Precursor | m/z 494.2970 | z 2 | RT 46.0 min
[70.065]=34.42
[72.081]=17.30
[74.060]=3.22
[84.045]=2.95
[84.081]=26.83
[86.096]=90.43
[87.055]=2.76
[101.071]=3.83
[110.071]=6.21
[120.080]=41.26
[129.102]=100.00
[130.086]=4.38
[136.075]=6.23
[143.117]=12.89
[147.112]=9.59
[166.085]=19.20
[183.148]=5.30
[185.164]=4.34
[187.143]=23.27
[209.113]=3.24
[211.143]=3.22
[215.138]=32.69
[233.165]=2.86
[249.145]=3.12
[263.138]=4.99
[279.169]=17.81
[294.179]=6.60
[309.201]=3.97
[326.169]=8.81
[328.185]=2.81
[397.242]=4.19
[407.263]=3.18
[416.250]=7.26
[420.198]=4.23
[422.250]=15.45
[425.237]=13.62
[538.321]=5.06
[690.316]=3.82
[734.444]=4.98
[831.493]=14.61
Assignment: (+57.02)-VPLDVIFK
Posterior probability: 75%
Also possible: something else (25%)
Matched peaks: [(147.112, "y1 +K"), (294.179, "y2 +F"), (407.263, "y3 +I"), (734.444, "y6 +LDV"), (831.493, "y7 +P"), (416.250, "y7^2"), (130.086, "y1-NH3"), (129.102, "a1"), (183.148, "PL-CO internal"), (211.143, "PL internal"), (326.169, "PLD internal"), (328.185, "LDV internal"), (425.237, "PLDV internal"), (538.321, "PLDVI internal"), (70.065, "P immonium"), (72.081, "V immonium"), (84.081, "K-NH3 immonium"), (86.096, "L/I immonium"), (120.080, "F immonium")]

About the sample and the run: Conditions of this sample: material: liver. The sample was digested using trypsin. Dissociation method: HCD.